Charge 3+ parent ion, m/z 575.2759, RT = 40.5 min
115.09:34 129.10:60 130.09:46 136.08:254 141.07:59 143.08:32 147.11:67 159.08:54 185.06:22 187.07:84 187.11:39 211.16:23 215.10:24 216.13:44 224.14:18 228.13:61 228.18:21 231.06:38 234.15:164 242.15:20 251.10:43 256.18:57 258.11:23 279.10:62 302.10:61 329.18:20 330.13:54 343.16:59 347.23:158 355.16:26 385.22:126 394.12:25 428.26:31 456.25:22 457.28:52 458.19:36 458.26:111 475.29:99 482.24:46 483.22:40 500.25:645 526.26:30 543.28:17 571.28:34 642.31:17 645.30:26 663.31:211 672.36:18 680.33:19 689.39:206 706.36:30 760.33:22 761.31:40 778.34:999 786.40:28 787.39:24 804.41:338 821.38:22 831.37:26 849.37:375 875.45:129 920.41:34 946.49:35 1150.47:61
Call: RVEDYDAADDVQLSK
Assignment confidence: 0.99
Not ruled out: none
Chemical formula: C72H114N20O29
Calculated monoisotopic mass: 1722.8061 Da
Explained intensity: 94%
From protein: Basal cell adhesion molecule (BCAM, P50895)
Species: Homo sapiens
Observed mass: 1722.806 Da
Residues whose order the peaks leave open: R1-V2
Fragment matches: 778.34: b6, 500.25: b4, 849.37: b7, 804.41: y7, 136.08: immonium Y, 663.31: b5, 689.39: y6, 234.15: y2, 347.23: y3, 875.45: y8, 385.22: b3, 458.26: y4-NH3, 475.29: y4, 187.07: DA internal, 147.11: y1, 279.10: DY internal, 228.13: VQ internal, 1150.47: b10, 302.10: ADD internal, 129.10: y1-H2O, 343.16: DVQ internal, 256.18: b2, 159.08: DA-CO internal, 330.13: DDV internal, 457.28: y4-H2O, 130.09: y1-NH3, 482.24: b4-H2O, 216.13: y2-H2O, 251.10: DY-CO internal, 761.31: b6-NH3, 483.22: b4-NH3, 187.11: DV-CO internal, 231.06: DD internal, 458.19: DDVQ internal, 946.49: y9, 115.09: AA-CO internal, 920.41: b8, 143.08: AA internal, 786.40: y7-H2O, 831.37: b7-H2O, 645.30: b5-H2O, 394.12: DYD internal, 215.10: DV internal, 258.11: DAA internal, 760.33: b6-H2O, 456.25: DVQL internal, 821.38: a7, 228.18: a2, 242.15: QL internal, 329.18: QLS internal, 672.36: y6-NH3

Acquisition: Organism(s): Homo sapiens. Fragmentation by HCD.